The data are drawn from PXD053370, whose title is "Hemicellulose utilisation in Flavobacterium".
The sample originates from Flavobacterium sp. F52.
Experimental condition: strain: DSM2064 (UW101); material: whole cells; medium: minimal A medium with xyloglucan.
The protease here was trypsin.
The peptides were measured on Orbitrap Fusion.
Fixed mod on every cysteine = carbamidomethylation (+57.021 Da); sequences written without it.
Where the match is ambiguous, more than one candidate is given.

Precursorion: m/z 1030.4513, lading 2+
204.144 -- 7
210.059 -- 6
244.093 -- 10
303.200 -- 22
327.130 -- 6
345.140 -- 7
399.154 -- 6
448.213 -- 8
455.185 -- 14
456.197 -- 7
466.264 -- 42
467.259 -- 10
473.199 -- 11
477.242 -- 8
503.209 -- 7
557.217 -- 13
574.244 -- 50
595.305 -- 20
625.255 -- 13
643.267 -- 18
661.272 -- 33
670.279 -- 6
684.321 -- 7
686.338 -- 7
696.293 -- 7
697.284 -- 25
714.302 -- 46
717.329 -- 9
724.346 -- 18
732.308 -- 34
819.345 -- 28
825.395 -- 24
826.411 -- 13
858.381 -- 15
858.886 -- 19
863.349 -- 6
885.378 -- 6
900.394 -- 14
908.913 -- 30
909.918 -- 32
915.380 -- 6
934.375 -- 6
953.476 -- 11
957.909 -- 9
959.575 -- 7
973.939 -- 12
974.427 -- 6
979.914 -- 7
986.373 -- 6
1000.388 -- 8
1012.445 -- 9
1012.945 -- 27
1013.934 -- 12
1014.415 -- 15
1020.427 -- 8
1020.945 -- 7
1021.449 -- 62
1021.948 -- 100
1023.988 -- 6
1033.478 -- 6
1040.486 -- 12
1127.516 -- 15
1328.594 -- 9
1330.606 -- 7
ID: NETQTSASNSSQTEEYVGK - confident
PTMs: none
Chemical formula: C82H130N24O38
Backbone bonds with an ion: 14 of 18
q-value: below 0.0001
Precursor neutral mass: 2058.888 Da
Fragment matches: {"303.200": "y3+ +VGK", "466.264": "y4+ +Y", "595.305": "y5+ +E", "724.346": "y6+ +E", "825.395": "y7+ +T", "1040.486": "y9+ +SQ", "1127.516": "y10+ +S", "1328.594": "y12+ +SN", "858.381": "y16++", "908.913": "y17++ +T", "244.093": "b2+ +NE", "345.140": "b3+ +T", "473.199": "b4+ +Q", "574.244": "b5+ +T", "661.272": "b6+ +S", "732.308": "b7+ +A", "819.345": "b8+ +S", "1020.427": "b10+ +NS", "900.394": "y17-NH3++", "327.130": "b3-H2O+", "455.185": "b4-H2O+", "557.217": "b5-NH3+", "643.267": "b6-H2O+", "714.302": "b7-H2O+", "915.380": "b9-H2O+", "1021.449": "p-H2O++", "1021.948": "p-NH3++", "858.886": "y16++ M+1"}